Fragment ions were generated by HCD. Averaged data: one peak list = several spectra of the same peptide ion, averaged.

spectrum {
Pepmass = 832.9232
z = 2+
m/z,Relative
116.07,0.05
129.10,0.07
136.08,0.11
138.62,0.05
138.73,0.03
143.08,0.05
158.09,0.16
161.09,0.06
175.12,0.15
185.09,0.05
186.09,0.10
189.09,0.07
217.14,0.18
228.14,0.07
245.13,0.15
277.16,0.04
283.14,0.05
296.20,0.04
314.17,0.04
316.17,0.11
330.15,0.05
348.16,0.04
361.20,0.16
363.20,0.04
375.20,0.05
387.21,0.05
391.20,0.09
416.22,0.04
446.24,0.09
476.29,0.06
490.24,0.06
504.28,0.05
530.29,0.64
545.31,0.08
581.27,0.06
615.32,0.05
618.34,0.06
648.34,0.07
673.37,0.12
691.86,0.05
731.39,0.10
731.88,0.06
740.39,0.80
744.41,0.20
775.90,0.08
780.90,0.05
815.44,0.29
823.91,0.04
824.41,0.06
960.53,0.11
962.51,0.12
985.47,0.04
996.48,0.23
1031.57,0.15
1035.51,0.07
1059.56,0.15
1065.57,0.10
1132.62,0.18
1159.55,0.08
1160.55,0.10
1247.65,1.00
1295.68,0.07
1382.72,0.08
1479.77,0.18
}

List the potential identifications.
NAPSYTAQTLKEWR (very high, 99%)

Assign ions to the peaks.
136.08 (Imm-Y), 158.09 (a2), 175.12 (y1), 185.09 (int. PS), 186.09 (b2), 283.14 (b3), 330.15 (int. PSY-H2O), 348.16 (int. PSY), 361.20 (y2), 490.24 (y3), 618.34 (y4), 648.34 (y10(2+)), 691.86 (y11(2+)), 731.88 (y12-NH3(2+)), 740.39 (y12(2+)), 775.90 (y13(2+)), 815.44 (y6-NH3), 824.41 (p-NH3(2+)), 960.53 (y7), 1031.57 (y8), 1132.62 (y9), 1295.68 (y10), 1382.72 (y11), 1479.77 (y12)

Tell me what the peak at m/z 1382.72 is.
The peak at m/z 1382.72 comes from y11, that is, the last 11 residues (SYTAQTLKEWR), charge 1+.

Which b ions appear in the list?
b2 and b3.